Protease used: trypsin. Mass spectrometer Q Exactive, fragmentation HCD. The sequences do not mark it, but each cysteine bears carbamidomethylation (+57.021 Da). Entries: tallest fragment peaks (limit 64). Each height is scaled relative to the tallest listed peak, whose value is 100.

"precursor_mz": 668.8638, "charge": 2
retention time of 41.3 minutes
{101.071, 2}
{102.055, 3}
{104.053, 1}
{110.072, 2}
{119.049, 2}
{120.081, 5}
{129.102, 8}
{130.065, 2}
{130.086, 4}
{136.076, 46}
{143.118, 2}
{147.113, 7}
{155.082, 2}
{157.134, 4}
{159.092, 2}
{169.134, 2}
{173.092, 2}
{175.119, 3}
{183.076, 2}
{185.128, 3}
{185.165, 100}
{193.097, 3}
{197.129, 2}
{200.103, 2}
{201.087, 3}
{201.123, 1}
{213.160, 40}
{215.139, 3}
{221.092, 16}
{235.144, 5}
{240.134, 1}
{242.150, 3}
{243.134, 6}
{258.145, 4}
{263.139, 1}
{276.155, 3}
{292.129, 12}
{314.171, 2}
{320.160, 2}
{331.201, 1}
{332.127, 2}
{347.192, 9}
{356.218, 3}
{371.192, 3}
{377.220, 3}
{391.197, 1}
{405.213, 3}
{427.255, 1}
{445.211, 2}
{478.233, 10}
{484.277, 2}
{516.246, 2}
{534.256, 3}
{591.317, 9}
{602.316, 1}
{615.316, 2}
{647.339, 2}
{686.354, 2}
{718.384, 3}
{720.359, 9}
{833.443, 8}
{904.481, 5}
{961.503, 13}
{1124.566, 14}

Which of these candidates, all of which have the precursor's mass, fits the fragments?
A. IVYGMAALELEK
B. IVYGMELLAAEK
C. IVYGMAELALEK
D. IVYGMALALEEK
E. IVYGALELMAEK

IVYGALELMAEK, option E. b and y ion matches: 6 for A, 7 for B, 6 for C, 6 for D and 11 for E.

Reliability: 0.99
Matched peaks: 185.165 -> a2, 136.076 -> immonium Y, 213.160 -> b2, 221.092 -> int YG, 1124.566 -> y10, 961.503 -> y9, 292.129 -> int YGA, 478.233 -> y4, 720.359 -> y6, 347.192 -> y3, 591.317 -> y5, 129.102 -> y1-18, 833.443 -> y7, 147.113 -> y1, 243.134 -> int LE, 904.481 -> y8, 235.144 -> int VY-28, 258.145 -> y2-18, 157.134 -> int AL-28, 130.086 -> y1-17, 102.055 -> immonium E, 276.155 -> y2, 193.097 -> int YG-28, 242.150 -> int GAL, 215.139 -> int LE-28, 185.128 -> int AL, 371.192 -> int GALE, 356.218 -> int LEL, 201.087 -> int AE, 405.213 -> int YGAL, 445.211 -> int ELMA, 314.171 -> int ALE, 320.160 -> int VYG, 332.127 -> int MAE, 183.076 -> int AE-18, 173.092 -> int AE-28, 263.139 -> int VY, 427.255 -> int ALEL, 391.197 -> int VYGA, 104.053 -> immonium M